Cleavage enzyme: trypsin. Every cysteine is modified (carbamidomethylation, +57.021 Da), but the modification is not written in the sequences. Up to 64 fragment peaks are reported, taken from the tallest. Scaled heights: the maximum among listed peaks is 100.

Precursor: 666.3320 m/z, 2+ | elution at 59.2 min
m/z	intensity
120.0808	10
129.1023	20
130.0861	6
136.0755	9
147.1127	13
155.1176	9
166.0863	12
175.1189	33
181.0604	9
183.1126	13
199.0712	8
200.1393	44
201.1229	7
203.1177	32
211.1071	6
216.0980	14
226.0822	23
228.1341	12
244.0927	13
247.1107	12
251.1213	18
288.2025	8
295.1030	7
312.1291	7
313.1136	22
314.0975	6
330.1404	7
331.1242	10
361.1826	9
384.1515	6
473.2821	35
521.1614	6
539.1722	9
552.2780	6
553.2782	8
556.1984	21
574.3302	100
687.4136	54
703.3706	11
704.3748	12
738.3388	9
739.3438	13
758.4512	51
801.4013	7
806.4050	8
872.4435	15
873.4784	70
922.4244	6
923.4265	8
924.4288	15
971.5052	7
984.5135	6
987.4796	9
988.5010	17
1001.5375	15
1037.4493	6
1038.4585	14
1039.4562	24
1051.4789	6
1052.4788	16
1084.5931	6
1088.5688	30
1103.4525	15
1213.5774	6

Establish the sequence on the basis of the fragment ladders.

Precursor m/z 666.3320, charge 2+, neutral mass 1330.649 Da.

From the C-terminus, the y series, with water plus one proton (19.018) as its origin:
y1 175.1189: +156.1011 = R
y2 288.2025: +113.0836 = L/I
y4 473.2821: +185.0796 = a gap that may be A + N, or G + Q (this step gives no order)
y5 574.3302: +101.0481 = T
y6 687.4136: +113.0834 = L/I
y7 758.4512: +71.0376 = A
y8 873.4784: +115.0272 = D
y9 1001.5375: +128.0591 = Q
y10 1088.5688: +87.0313 = S
Gap from the last y ion to MH+: 243.09 = a gap that may be D + Q, or E + N, or G + W (this step gives no order)

Starting from a proton (1.007), the b series reads from the N-terminus:
b2 244.0927: +243.0854 = a gap that may be D + Q, or E + N, or G + W (this step gives no order)
b3 331.1242: +87.0315 = S

Putting the steps together: [gap 243.0854]SQDALT[gap 185.0796]LR. This is not a full sequence. L is written for L/I.

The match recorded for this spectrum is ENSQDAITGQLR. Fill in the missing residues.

Gap 243.0854 -> EN (243.086)
Gap 185.0796 -> GQ (185.080)
Total: 1330.648 Da calculated, 1330.649 Da from the precursor.

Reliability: 0.99
Ion assignments:
ion	m/z
y(1)	175.12
y(2)	288.20
y(4)	473.28
y(5)	574.33
y(6)	687.41
y(7)	758.45
y(8)	873.48
y(9)	1001.54
y(10)	1088.57
b(2)	244.09
b(3)	331.12
y(9)-NH3	984.51
b(2)-H2O	226.08
b(3)-H2O	313.11
b(3)-NH3	314.10
b(5)-H2O	556.20
a(2)	216.10
internal NSQ-H2O	312.13
internal NSQ	330.14